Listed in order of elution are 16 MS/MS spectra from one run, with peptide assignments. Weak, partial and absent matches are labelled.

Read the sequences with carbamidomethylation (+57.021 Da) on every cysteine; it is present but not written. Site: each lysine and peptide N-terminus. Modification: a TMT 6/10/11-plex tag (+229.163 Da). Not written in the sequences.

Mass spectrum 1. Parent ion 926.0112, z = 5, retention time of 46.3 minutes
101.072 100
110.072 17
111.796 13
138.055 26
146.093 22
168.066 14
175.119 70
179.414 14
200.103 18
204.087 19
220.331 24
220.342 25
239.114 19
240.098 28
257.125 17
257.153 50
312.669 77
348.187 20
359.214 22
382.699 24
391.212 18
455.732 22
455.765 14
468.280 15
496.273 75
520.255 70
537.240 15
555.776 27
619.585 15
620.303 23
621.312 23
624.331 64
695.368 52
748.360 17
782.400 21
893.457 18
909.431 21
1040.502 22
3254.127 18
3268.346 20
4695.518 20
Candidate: EHQASQEAQQQQQQQGLSDQDS[Phospho]PDEKERS[Phospho]PEM[Oxidation]HR at M+2 (prob. 40%); else EHQASQEAQQQQQQQGLS[Phospho]DQDSPDEKERS[Phospho]PEM[Oxidation]HR at M+2 (prob. 15%); else EHQASQEAQQQQQQQGLS[Phospho]DQDS[Phospho]PDEKERSPEM[Oxidation]HR at M+2 (prob. 15%); else EHQASQEAQ[Deamidated]QQQQQQGLS[Phospho]DQDS[Phospho]PDEKERSPEM[Oxidation]HR at M+1 (prob. 5%)
Observed mass: 4625.020 Da (M+2 peak)
Explained peaks (first sequence): 101.072 immonium Q, 110.072 immonium H, 175.119 y_1, 200.103 int. QA, 257.125 int. QQ, 312.669 b_3++, 348.187 b_4++, 359.214 b_1, 382.699 b_5-H2O++, 455.732 b_6++, 468.280 a_2, 496.273 b_2, 520.255 b_7++, 555.776 b_8++, 621.312 y_5-CH4SO, 624.331 b_3, 695.368 b_4, 782.400 b_5

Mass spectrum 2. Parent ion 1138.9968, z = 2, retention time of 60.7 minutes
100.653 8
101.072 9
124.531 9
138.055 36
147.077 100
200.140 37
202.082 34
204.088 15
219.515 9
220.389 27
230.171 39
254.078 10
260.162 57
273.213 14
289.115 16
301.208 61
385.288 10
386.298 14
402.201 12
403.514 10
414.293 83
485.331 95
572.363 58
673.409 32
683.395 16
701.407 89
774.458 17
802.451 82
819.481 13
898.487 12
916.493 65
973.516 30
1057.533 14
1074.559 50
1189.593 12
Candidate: ALASETNGTDS[Phospho]N[Deamidated]GSNSSNIQ (prob. 25%); else ALASETNGTDSNGSNS[Phospho]SNIQ at M+1 (prob. 15%); else ALASETNGTDS[Phospho]NGSNSSNIQ at M+1 (prob. 15%); else ALASETNGTDSNGS[Phospho]NSSNIQ at M+1 (prob. 10%)
Observed mass: 2275.979 Da
Explained peaks (first sequence): 101.072 immonium Q, 147.077 y_1, 202.082 int. SN, 230.171 tag ion, 260.162 y_2, 273.213 a_1, 289.115 int. SNS, 301.208 b_1, 386.298 a_2, 402.201 int. SSNI, 414.293 b_2, 485.331 b_3, 572.363 b_4, 673.409 a_5, 683.395 b_5-H2O, 701.407 b_5, 774.458 a_6, 802.451 b_6, 898.487 b_7-H2O, 916.493 b_7, 973.516 b_8, 1057.533 b_9-NH3, 1074.559 b_9, 1189.593 b_10

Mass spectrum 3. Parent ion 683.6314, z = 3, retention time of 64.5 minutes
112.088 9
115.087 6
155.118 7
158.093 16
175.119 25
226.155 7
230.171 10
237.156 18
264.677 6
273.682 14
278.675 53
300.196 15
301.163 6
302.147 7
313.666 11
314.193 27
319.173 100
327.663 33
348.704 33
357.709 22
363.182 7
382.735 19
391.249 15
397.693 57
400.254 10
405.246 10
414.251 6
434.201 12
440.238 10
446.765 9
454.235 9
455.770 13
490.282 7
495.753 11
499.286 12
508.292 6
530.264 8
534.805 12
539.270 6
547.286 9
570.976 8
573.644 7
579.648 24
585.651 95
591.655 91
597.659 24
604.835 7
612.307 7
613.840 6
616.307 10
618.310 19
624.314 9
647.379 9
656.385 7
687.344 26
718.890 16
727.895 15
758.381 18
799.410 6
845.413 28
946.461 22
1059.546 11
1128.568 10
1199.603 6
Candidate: SRT[Phospho]AS[Phospho]LTSAAS[Phospho]IDGSR (prob. 95%)
Monoisotopic mass: 2047.8581 Da
Explained intensity: 45%
Protein: Protein NDRG2 (Ndrg2, Q9QYG0)
Observed mass: 2047.872 Da
Explained peaks: 112.088 immonium R-NH3, 158.093 y_1-NH3, 175.119 y_1, 230.171 tag ion, 237.156 b_2++, 278.675 b_3-H3PO4++, 301.163 y_3-H2O, 302.147 y_3-NH3, 314.193 b_4-H3PO4++, 319.173 y_3, 327.663 b_3++, 363.182 b_4++, 397.693 b_5-H3PO4++, 434.201 y_4, 454.235 b_6-H3PO4++, 547.286 y_5, 616.307 y_6-H3PO4, 687.344 y_7-H3PO4, 758.381 y_8-H3PO4, 845.413 y_9-H3PO4, 946.461 y_10-H3PO4, 1059.546 y_11-H3PO4

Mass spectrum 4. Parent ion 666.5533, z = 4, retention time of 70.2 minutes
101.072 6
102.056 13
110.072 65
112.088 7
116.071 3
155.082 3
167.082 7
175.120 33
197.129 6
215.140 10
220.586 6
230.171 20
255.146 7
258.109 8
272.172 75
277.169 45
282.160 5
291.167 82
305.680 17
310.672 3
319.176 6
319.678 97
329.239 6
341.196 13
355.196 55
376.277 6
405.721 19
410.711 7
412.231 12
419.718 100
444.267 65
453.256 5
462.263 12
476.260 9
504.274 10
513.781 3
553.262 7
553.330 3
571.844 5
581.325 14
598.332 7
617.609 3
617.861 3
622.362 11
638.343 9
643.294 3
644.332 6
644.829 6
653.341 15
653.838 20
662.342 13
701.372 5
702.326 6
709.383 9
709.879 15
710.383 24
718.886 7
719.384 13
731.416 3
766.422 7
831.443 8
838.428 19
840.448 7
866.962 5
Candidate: VDHGAEIITQS[Phospho]PSRS[Phospho]SVAS[Phospho]PR (prob. 40%); else VDHGAEIITQS[Phospho]PS[Phospho]RSSVAS[Phospho]PR (prob. 25%); else VDHGAEIIT[Phospho]QSPSRS[Phospho]SVAS[Phospho]PR (prob. 10%); else VDHGAEIIT[Phospho]QSPS[Phospho]RSSVAS[Phospho]PR (prob. 10%)
The fragments leave the site open.
Protein: Microtubule-associated protein 2 (Map2, P20357)
Observed mass: 2662.184 Da
Explained peaks (first sequence): 101.072 immonium Q, 102.056 immonium E, 110.072 immonium H, 112.088 immonium R-NH3, 175.120 y_1, 197.129 int. IT-H2O, 215.140 int. IT, 230.171 tag ion, 255.146 y_2-NH3, 258.109 int. GAE, 272.172 y_2, 282.160 b_3-H2O++, 291.167 b_3++, 310.672 b_4-H2O++, 319.678 b_4++, 329.239 b_1, 341.196 y_3-H3PO4, 355.196 b_5++, 410.711 b_6-H2O++, 412.231 y_4-H3PO4, 419.718 b_6++, 444.267 b_2, 476.260 b_7++, 553.262 y_10-H3PO4++, 553.330 a_3, 581.325 b_3, 598.332 y_6-H3PO4, 638.343 b_4, 709.383 b_5, 838.428 b_6

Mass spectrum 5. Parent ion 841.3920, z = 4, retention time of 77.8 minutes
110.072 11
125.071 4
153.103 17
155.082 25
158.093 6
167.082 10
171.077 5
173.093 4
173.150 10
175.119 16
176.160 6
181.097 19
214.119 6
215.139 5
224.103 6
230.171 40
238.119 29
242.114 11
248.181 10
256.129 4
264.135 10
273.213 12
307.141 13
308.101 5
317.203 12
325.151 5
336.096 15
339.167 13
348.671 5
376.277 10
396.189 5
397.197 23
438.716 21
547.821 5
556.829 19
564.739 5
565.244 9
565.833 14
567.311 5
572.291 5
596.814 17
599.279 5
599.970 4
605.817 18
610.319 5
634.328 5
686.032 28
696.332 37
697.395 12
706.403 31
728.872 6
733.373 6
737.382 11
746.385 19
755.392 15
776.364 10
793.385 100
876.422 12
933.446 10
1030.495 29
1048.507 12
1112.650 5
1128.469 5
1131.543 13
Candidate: AGKSGTST[Phospho]PTT[Phospho]PGSTAITPGT[Phospho]PPSYSSR (prob. 40%); else AGKSGTS[Phospho]TPTT[Phospho]PGSTAITPGT[Phospho]PPSYSSR (prob. 15%); else AGKS[Phospho]GTSTPTT[Phospho]PGSTAITPGT[Phospho]PPSYSSR (prob. 10%); else AGKSGT[Phospho]STPTT[Phospho]PGSTAITPGT[Phospho]PPSYSSR (prob. 10%)
The fragments leave the site open.
Observed mass: 3361.539 Da
Explained peaks (first sequence): 155.082 int. PG, 158.093 y_1-NH3, 173.093 int. TA, 175.119 y_1, 215.139 int. IT, 224.103 int. PGS-H2O, 230.171 tag ion, 238.119 int. TPG-H2O, 242.114 int. PGS, 256.129 int. TPG, 273.213 a_1, 336.096 int. T[Phospho]PG, 348.671 y_6++, 397.197 y_7++, 438.716 y_8-H3PO4++, 564.739 y_10++, 565.833 b_8-H3PO4++, 599.279 y_5, 605.817 b_8-H2O++, 696.332 y_6, 755.392 b_11-H3PO4++, 776.364 y_7-NH3, 793.385 y_7, 876.422 y_8-H3PO4, 933.446 y_9-H3PO4, 1030.495 y_10-H3PO4, 1128.469 y_10, 1131.543 y_11-H3PO4

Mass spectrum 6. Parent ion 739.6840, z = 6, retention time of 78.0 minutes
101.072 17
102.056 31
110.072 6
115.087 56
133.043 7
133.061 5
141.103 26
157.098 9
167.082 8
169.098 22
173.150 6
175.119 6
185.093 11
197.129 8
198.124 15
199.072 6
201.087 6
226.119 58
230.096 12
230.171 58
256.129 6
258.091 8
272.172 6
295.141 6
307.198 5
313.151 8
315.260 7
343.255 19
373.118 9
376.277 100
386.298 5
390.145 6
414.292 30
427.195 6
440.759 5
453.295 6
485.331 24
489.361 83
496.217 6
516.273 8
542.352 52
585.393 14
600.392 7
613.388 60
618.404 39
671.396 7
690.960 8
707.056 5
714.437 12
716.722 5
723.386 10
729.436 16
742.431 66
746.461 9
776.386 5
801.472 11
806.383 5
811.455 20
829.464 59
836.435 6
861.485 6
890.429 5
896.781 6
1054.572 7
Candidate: LAAGAESPQPASGNS[Phospho]PSEDDRSKSAPTS[Phospho]PCDQELK at M+1 (prob. 20%); else LAAGAESPQPAS[Phospho]GNSPSEDDRSKSAPTS[Phospho]PCDQELK at M+1 (prob. 5%); else LAAGAESPQPASGNSPSEDDRSKS[Phospho]APTS[Phospho]PCDQELK at M+1 (prob. 5%); else LAAGAESPQPAS[Phospho]GNS[Phospho]PSEDDRSKSAPTSPCDQELK at M+1 (prob. 5%)
The fragments leave the site open.
Observed mass: 4432.060 Da (M+1 peak)
Explained peaks (first sequence): 101.072 immonium Q, 102.056 immonium E, 133.043 immonium C(cam), 141.103 int. PA-CO, 157.098 int. SP-CO, 167.082 int. SP-H2O, 169.098 int. PA, 185.093 int. SP, 198.124 int. PQ-CO, 201.087 int. AE, 226.119 int. PQ, 230.096 int. PC-CO, 230.171 tag ion, 256.129 int. PAS, 258.091 int. PC, 295.141 int. SPQ-H2O, 313.151 int. SPQ, 315.260 a_1, 343.255 b_1, 373.118 int. PCD, 376.277 y_1, 386.298 a_2, 414.292 b_2, 427.195 int. PASGN, 485.331 b_3, 489.361 y_2, 542.352 b_4, 585.393 a_5, 600.392 y_3-H2O, 613.388 b_5, 618.404 y_3, 714.437 a_6, 729.436 y_4-NH3, 742.431 b_6, 746.461 y_4, 801.472 a_7, 811.455 b_7-H2O, 829.464 b_7, 861.485 y_5, 1054.572 b_9

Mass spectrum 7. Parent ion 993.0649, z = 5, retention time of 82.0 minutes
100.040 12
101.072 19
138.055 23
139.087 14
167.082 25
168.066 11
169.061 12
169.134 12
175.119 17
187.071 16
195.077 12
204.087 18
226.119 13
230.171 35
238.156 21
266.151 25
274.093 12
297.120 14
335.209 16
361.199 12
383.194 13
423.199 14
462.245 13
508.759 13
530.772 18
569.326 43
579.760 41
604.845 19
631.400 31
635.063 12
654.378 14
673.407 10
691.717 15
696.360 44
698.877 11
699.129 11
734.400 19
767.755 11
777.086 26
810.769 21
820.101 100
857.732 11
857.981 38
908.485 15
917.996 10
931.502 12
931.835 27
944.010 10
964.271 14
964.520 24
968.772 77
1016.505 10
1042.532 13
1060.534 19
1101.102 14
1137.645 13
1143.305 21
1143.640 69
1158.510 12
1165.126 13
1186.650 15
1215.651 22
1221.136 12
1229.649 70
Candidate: KGPGSHDAVQPRPSAEQQEPVS[Phospho]PVVS[Phospho]PQQS[Phospho]PPTS[Phospho]PHTWR (prob. 85%)
Monoisotopic mass: 4960.2543 Da
Explained intensity: 44%
Protein: RalBP1-associated Eps domain-containing protein 1 (Reps1, O54916)
Observed mass: 4960.288 Da
Explained peaks: 101.072 immonium Q, 175.119 y_1, 230.171 tag ion, 361.199 y_2, 383.194 y_6-H3PO4++, 423.199 int. HDAV, 462.245 y_3, 530.772 y_9-H3PO4++, 569.326 b_7++, 579.760 y_9++, 604.845 b_8++, 654.378 b_9++, 691.717 b_16+++, 696.360 y_5, 734.400 b_17+++, 777.086 b_18+++, 820.101 b_19+++, 1060.534 y_9-H3PO4, 1101.102 b_17++, 1137.645 b_7, 1158.510 y_9, 1165.126 b_18++, 1221.136 b_19-NH3++, 1229.649 b_19++

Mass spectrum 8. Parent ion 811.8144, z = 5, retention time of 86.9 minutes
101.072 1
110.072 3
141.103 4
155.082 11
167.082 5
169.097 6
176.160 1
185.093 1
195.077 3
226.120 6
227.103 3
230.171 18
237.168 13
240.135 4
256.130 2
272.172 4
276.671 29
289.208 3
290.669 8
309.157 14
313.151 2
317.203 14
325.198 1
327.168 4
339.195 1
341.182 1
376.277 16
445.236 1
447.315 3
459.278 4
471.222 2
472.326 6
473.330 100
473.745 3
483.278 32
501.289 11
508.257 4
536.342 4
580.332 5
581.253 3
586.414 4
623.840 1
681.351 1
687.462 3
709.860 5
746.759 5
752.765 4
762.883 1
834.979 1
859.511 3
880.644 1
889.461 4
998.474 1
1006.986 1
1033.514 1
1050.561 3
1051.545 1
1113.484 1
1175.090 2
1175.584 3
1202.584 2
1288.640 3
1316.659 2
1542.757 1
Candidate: SPS[Phospho]PPPDGSPAATPEIRVNHEPEPASGASPGATIPK at M+1 (prob. 85%)
Monoisotopic mass: 4053.0250 Da
Explained intensity: 66%
Protein: Myc box-dependent-interacting protein 1 (Bin1, O08539)
Observed mass: 4054.036 Da (M+1 peak)
Explained peaks: 110.072 immonium H, 141.103 int. PA-CO, 155.082 int. PG, 167.082 int. SP-H2O, 169.097 int. PA, 185.093 int. SP, 226.120 int. PGA, 227.103 int. PE, 230.171 tag ion, 237.168 y_2++, 240.135 int. PAA, 256.130 int. SPA, 289.208 a_1, 313.151 int. GSPA, 317.203 b_1, 327.168 int. SPAA, 341.182 int. PAAT, 376.277 y_1, 471.222 int. PASGAS, 473.330 y_2, 483.278 b_3-H3PO4, 580.332 b_4-H3PO4, 581.253 b_3, 586.414 y_3, 687.462 y_4, 889.461 b_7-H3PO4, 1033.514 b_18++, 1113.484 b_9-H2O

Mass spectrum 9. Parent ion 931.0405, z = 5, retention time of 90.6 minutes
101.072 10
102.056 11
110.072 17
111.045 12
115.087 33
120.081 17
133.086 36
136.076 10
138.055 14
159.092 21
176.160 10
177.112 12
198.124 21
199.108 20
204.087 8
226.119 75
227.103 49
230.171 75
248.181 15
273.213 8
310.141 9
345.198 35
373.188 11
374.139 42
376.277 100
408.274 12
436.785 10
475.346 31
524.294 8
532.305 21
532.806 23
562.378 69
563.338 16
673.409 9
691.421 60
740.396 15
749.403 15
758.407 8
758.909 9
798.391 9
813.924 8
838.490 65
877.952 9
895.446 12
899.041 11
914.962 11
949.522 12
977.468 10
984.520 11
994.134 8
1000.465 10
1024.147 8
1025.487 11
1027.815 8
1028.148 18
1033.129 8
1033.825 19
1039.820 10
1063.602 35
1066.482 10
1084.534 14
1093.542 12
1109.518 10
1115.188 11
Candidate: DLKGPSS[Phospho]QEDESGGLEDSPDRGACSTPEM[Oxidation]PQFESVK at M+1 (prob. 50%); else DLKGPS[Phospho]SQEDESGGLEDSPDRGACSTPEM[Oxidation]PQFESVK at M+1 (prob. 40%)
The fragments leave the site open.
Protein: Band 4.1-like protein 1 (Epb41l1, Q9Z2H5)
Observed mass: 4650.166 Da (M+1 peak)
Explained peaks (first sequence): 101.072 immonium Q, 102.056 immonium E, 120.081 immonium F, 230.171 tag ion, 345.198 b_1, 373.188 int. PQF, 374.139 int. PEM[Oxidation], 376.277 y_1, 408.274 b_3++, 436.785 b_4++, 475.346 y_2, 532.305 y_7++, 532.806 y_7++ iso1, 562.378 y_3, 563.338 b_7-H3PO4++, 673.409 y_4-H2O, 691.421 y_4, 749.403 b_10-H3PO4++, 798.391 b_10++, 813.924 b_11-H3PO4++, 838.490 y_5, 949.522 y_6-NH3, 1063.602 y_7

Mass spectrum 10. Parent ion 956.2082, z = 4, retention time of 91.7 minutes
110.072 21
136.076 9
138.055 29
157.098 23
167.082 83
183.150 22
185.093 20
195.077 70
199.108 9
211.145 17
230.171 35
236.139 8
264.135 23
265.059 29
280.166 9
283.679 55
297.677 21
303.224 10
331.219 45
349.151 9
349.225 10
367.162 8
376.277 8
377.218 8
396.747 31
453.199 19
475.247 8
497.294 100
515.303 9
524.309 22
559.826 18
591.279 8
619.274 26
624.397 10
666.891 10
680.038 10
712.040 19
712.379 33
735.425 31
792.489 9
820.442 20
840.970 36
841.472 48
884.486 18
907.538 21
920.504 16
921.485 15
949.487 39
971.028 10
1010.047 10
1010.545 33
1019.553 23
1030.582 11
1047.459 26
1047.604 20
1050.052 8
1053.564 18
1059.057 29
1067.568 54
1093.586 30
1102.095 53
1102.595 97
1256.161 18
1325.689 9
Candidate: TPS[Phospho]PPEEPS[Phospho]PLPS[Phospho]PTASPNHTLAPASPAPVRPR (prob. 35%); else TPS[Phospho]PPEEPS[Phospho]PLPSPT[Phospho]ASPNHTLAPASPAPVRPR (prob. 25%); else TPS[Phospho]PPEEPS[Phospho]PLPSPTAS[Phospho]PNHTLAPASPAPVRPR (prob. 25%)
The fragments leave the site open.
Observed mass: 3820.804 Da
Explained peaks (first sequence): 110.072 immonium H, 230.171 tag ion, 303.224 a_1, 331.219 b_1, 396.747 y_7++, 453.199 int. PPEE, 497.294 b_3-H3PO4, 515.303 y_10-H2O++, 524.309 y_10++, 559.826 y_11++, 624.397 y_5, 666.891 y_13++, 735.425 y_14++, 792.489 y_7, 820.442 b_6-H3PO4, 840.970 y_16++, 841.472 y_16++ iso1, 884.486 y_17++, 949.487 b_7-H3PO4, 1010.047 y_20-H2O++, 1010.545 y_20-NH3++, 1030.582 y_10-NH3, 1047.459 b_7, 1047.604 y_10, 1053.564 y_21-H3PO4++, 1102.095 y_22-H3PO4++, 1102.595 y_22-H3PO4++ iso1, 1256.161 y_24++

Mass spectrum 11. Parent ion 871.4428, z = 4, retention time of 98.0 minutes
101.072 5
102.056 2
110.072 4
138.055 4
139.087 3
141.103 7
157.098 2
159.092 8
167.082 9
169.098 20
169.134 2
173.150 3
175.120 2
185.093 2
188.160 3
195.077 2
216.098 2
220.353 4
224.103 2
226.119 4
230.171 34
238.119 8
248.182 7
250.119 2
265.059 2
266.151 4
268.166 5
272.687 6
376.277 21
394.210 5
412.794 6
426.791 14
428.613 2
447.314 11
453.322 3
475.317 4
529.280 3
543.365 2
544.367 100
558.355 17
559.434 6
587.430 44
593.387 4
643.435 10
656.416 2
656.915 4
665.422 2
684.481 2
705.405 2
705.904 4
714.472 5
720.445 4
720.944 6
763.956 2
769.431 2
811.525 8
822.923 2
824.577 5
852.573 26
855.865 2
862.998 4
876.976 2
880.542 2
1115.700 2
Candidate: KPPAPPS[Phospho]PVQSQS[Phospho]PSTNWS[Phospho]PAVPAK (prob. 55%); else KPPAPPS[Phospho]PVQSQSPS[Phospho]TNWS[Phospho]PAVPAK (prob. 20%); else KPPAPPS[Phospho]PVQSQSPST[Phospho]NWS[Phospho]PAVPAK (prob. 15%)
The fragments leave the site open.
Protein: Serine/arginine repetitive matrix protein 1 (Srrm1, Q52KI8)
Observed mass: 3481.742 Da
Explained peaks (first sequence): 101.072 immonium Q, 141.103 int. PA-CO, 157.098 int. PS-CO, 159.092 immonium W, 167.082 int. PS-H2O, 169.098 int. PA, 185.093 int. PS, 216.098 int. QS, 230.171 tag ion, 265.059 int. PS[Phospho], 266.151 int. PPA, 268.166 int. PAV, 272.687 y_3++, 376.277 y_1, 426.791 b_4++, 447.314 y_2, 475.317 b_5++, 544.367 y_3, 558.355 b_7-H3PO4++, 559.434 a_1, 587.430 b_1, 643.435 y_4, 656.416 b_9-H3PO4++, 684.481 b_2, 705.405 b_9++, 714.472 y_5, 720.445 b_10-H3PO4++, 720.944 b_10-H3PO4++ iso1, 763.956 b_11-H3PO4++, 769.431 b_10++, 811.525 y_6, 824.577 a_4, 852.573 b_4, 876.976 b_12++, 880.542 y_7-H3PO4, 1115.700 b_7-H3PO4

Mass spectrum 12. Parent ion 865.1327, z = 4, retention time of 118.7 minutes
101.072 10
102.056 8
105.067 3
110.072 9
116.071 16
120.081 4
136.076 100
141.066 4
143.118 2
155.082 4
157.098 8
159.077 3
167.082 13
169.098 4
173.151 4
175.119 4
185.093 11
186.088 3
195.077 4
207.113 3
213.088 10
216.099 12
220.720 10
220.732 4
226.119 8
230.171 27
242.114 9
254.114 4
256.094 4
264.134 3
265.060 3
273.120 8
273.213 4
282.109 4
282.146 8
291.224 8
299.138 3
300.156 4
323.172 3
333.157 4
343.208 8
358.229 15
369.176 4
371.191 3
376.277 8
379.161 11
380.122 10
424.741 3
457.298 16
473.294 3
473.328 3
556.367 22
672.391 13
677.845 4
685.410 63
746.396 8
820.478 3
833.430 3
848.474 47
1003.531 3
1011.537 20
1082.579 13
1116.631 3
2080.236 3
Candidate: QVVEYYASQGIS[Phospho]PGAPRPST[Phospho]PAM[Oxidation]TPSPS[Phospho]P (prob. 15%); else QVVEYYASQGIS[Phospho]PGAPRPSTPAM[Oxidation]T[Phospho]PSPS[Phospho]P (prob. 10%); else QVVEYYASQGIS[Phospho]PGAPRPST[Phospho]PAM[Oxidation]T[Phospho]PSPSP (prob. 10%); else QVVEYYASQGISPGAPRPST[Phospho]PAM[Oxidation]T[Phospho]PSPS[Phospho]P (prob. 10%)
The fragments leave the site open.
Observed mass: 3456.502 Da
Explained peaks (first sequence): 101.072 immonium Q, 102.056 immonium E, 116.071 y_1, 136.076 immonium Y, 141.066 int. AS-H2O, 155.082 int. PG, 159.077 int. AS, 169.098 int. AP, 185.093 y_2-H3PO4, 186.088 int. QG, 216.099 int. SQ, 226.119 int. PGA, 230.171 tag ion, 265.060 y_2-H2O, 273.120 int. SQG, 282.146 y_3-H3PO4, 323.172 int. PGAP, 358.229 b_1, 369.176 y_4-H3PO4, 380.122 y_3, 457.298 b_2, 556.367 b_3, 685.410 b_4, 820.478 a_5, 848.474 b_5, 1011.537 b_6, 1082.579 b_7

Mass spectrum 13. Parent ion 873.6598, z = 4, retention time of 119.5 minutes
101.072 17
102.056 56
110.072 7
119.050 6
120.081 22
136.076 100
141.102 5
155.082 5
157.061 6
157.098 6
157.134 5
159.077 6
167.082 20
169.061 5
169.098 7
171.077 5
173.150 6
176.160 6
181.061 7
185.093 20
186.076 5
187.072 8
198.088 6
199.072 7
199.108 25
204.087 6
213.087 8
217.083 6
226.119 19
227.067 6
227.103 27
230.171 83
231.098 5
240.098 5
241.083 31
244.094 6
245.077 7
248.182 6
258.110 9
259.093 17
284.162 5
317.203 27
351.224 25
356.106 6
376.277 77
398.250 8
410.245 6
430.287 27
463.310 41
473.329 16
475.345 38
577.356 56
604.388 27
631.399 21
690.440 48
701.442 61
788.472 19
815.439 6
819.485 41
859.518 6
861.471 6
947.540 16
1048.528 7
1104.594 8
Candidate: SLFLEQS[Phospho]SAGQYTNSDEEDGYASPEVK at M+2 (prob. 40%); else SLFLEQSS[Phospho]AGQYTNSDEEDGYASPEVK at M+2 (prob. 20%); else SLFLEQSSAGQYTNSDEEDGY[Phospho]ASPEVK at M+2 (prob. 10%); else SLFLEQS[Phospho]SAGQYTN[Deamidated]SDEEDGYASPEVK at M+1 (prob. 5%)
Observed mass: 3490.610 Da (M+2 peak)
Explained peaks (first sequence): 101.072 immonium Q, 102.056 immonium E, 120.081 immonium F, 136.076 immonium Y, 157.098 int. SP-CO, 159.077 int. SA, 167.082 int. SP-H2O, 185.093 int. SP, 199.108 int. PE-CO, 217.083 int. DE-CO, 227.067 int. DE-H2O, 227.103 int. PE, 230.171 tag ion, 231.098 int. EE-CO, 240.098 int. EQ-H2O, 241.083 int. EE-H2O, 245.077 int. DE, 258.110 int. EQ, 259.093 int. EE, 317.203 b_1, 351.224 y_4++, 376.277 y_1, 430.287 b_2, 475.345 y_2, 577.356 b_3, 604.388 y_3, 690.440 b_4, 701.442 y_4, 788.472 y_5, 819.485 b_5, 859.518 y_6, 947.540 b_6

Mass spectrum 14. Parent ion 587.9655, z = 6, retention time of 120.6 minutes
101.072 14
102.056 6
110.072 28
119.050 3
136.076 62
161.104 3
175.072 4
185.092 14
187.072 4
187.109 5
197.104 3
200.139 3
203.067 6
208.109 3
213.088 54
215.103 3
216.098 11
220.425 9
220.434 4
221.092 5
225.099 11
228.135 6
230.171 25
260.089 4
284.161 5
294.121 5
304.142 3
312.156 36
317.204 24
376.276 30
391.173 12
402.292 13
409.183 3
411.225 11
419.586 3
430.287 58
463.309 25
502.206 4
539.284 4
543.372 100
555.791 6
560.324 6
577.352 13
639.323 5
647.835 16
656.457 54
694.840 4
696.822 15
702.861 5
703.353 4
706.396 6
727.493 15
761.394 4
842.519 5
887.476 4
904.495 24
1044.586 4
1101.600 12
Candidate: SLLLADSN[Deamidated]GYTNLPDVVQPS[Phospho]HSPTENSK (prob. 85%)
Monoisotopic mass: 3521.7333 Da
Explained intensity: 91%
Protein: Misshapen-like kinase 1 (Mink1, Q9JM52)
Observed mass: 3521.749 Da
Explained peaks: 101.072 immonium Q, 102.056 immonium E, 110.072 immonium H, 136.076 immonium Y, 175.072 int. DS-CO, 185.092 int. SP, 187.072 int. AD, 187.109 int. DV-CO, 197.104 int. HS-CO, 200.139 int. NL-CO, 203.067 int. DS, 213.088 int. PD, 215.103 int. DV, 216.098 int. TN, 221.092 int. GY, 225.099 int. HS, 228.135 int. NL, 230.171 tag ion, 260.089 int. SN[Deamidated]G, 312.156 int. PDV, 317.204 b_1, 376.276 y_1, 402.292 a_2, 411.225 int. PDVV, 430.287 b_2, 463.309 y_2, 539.284 int. PDVVQ, 543.372 b_3, 555.791 y_8-H2O++, 560.324 y_3-NH3, 577.352 y_3, 647.835 y_10-H3PO4++, 656.457 b_4, 696.822 y_10++, 706.396 y_4, 727.493 b_5, 761.394 y_12-H3PO4++, 842.519 b_6, 887.476 y_6-NH3, 904.495 y_6, 1044.586 b_8, 1101.600 b_9

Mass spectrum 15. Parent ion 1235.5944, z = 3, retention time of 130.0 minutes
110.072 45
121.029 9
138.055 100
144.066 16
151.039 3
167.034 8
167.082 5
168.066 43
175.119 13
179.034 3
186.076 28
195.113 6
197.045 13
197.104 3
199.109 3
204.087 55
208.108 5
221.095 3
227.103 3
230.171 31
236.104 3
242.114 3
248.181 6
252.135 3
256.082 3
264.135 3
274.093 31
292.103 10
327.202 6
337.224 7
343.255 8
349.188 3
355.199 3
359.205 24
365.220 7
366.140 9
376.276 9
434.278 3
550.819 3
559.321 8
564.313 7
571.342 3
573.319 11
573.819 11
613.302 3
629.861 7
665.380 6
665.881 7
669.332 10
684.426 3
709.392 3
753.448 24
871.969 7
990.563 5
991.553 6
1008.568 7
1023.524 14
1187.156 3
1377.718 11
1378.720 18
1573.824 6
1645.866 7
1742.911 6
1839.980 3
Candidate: LNNLS[Phospho]PASHLASSS[Phospho]PPPGLPSGLPSGLPSGS[Phospho]PSR (prob. 45%); else LNNLS[Phospho]PASHLASS[Phospho]SPPPGLPSGLPSGLPSGS[Phospho]PSR (prob. 10%); else LNNLS[Phospho]PASHLASSS[Phospho]PPPGLPSGLPSGLPS[Phospho]GSPSR (prob. 10%); else LNNLS[Phospho]PASHLAS[Phospho]SSPPPGLPSGLPSGLPSGS[Phospho]PSR (prob. 10%)
The fragments leave the site open.
Observed mass: 3703.761 Da
Explained peaks (first sequence): 110.072 immonium H, 175.119 y_1, 230.171 tag ion, 242.114 int. PSG, 252.135 int. PPG, 343.255 b_1, 349.188 int. PPPG, 355.199 int. GLPS, 359.205 y_3, 365.220 int. PPGL, 559.321 int. PPPGLP, 571.342 b_3, 573.319 b_9-H3PO4++, 573.819 b_9-H3PO4++ iso1, 613.302 b_9-H2O++, 629.861 b_10-H3PO4++, 665.380 b_11-H3PO4++, 665.881 b_11-H3PO4++ iso1, 669.332 y_7-H3PO4, 684.426 b_4, 753.448 b_5-H3PO4, 1008.568 b_8-H3PO4, 1023.524 y_11-H3PO4, 1377.718 y_15-H3PO4

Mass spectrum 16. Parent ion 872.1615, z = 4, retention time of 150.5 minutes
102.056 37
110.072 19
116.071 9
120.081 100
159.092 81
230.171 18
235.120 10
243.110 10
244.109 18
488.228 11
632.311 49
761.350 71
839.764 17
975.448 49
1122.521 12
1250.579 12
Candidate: SDAEEVDFAGWLCSTIGLNQPST[Phospho]PTHAASI at M+2 (prob. 30%); else SDAEEVDFAGWLCSTIGLNQPS[Phospho]TPTHAASI at M+2 (prob. 10%); else SDAEEVDFAGWLCSTIGLNQPSTPTHAAS[Phospho]I at M+2 (prob. 5%)
The fragments leave the site open.
Observed mass: 3484.617 Da (M+2 peak)
Explained peaks (first sequence): 102.056 immonium E, 110.072 immonium H, 120.081 immonium F, 159.092 immonium W, 230.171 tag ion, 243.110 int. NQ, 244.109 int. GW, 632.311 b_4, 761.350 b_5, 975.448 b_7, 1122.521 b_8, 1250.579 b_10

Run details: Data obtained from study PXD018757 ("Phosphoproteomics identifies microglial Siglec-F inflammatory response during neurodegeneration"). The sample under study is from Mus musculus. Sample conditions: method: TMT labelled, phosphopeptide enrichment, LC-MS/MS. Digestion protease: trypsin. Frag. method: HCD.